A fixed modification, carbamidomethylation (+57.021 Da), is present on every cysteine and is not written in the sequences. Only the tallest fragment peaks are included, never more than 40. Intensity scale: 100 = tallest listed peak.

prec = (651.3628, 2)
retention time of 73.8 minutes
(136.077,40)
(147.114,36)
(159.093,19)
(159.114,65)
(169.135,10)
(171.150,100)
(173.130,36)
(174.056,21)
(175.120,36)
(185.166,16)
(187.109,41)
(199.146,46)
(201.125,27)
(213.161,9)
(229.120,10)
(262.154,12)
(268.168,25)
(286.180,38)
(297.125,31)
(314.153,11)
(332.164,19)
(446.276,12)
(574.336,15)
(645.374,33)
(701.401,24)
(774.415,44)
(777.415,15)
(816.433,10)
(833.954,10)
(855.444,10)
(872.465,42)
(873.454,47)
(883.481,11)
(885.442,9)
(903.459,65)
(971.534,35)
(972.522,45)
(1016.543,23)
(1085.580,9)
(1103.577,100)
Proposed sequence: VVSLEEAQALSR
How sure: 99%
Lower-ranked matches: none
Calculated monoisotopic mass: 1300.6987 Da | Matched intensity: 60% | Bond coverage: 9 of 11 | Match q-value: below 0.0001 | From protein: Ras oncogene (Bras2, Q5CCJ5) | Protein's organism: Bombyx mori | Measured neutral mass: 1300.711 Da
What each peak is: 159.114 internal VS-CO; 171.150 a2; 173.130 internal SL-CO; 175.120 y1; 187.109 internal VS; 199.146 b2; 201.125 internal SL; 262.154 y2; 268.168 b3-H2O; 286.180 b3; 446.276 y4; 574.336 y5; 645.374 y6; 774.415 y7; 885.442 y8-H2O; 903.459 y8; 1016.543 y9; 1103.577 y10

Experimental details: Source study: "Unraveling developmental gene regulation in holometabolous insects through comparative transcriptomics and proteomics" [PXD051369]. The sample was taken from Bombyx mori. Experimental condition: material: whole animal; time: egg, freshly laid (white); stage: egg. Proteolysis: trypsin. Fragmentation was carried out by HCD, with Orbitrap Exploris 480 as the instrument.